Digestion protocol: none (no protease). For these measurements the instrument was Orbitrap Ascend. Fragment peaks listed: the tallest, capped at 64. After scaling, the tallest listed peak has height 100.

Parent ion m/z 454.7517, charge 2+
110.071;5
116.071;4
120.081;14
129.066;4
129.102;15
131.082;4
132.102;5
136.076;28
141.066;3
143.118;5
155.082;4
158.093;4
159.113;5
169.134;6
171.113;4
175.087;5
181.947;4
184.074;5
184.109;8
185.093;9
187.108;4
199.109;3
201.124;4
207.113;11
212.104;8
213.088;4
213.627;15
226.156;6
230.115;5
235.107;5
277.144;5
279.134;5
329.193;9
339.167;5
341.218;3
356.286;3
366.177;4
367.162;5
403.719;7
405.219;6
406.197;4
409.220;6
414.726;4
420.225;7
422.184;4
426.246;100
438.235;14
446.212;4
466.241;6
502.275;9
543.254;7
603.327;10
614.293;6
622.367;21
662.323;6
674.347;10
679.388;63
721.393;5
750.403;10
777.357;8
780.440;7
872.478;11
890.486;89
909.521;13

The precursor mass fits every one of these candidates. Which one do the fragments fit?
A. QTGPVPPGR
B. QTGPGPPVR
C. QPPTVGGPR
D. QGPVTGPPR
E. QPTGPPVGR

A
Number of matched b and y ions: 7 for A, 4 for B, 2 for C, 3 for D and 1 for E.

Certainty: very high, 99%
Peak labels: y4+ 426.246, y7+ 679.388, y6+ 622.367, y4++ 213.627, y3+ 329.193, b2-H2O+ 212.104, y8+ 780.440, y4-NH3+ 409.220, b2+ 230.115, b4-NH3+ 367.162, y1-NH3+ 158.093, b4-H2O+ 366.177, b2-NH3+ 213.088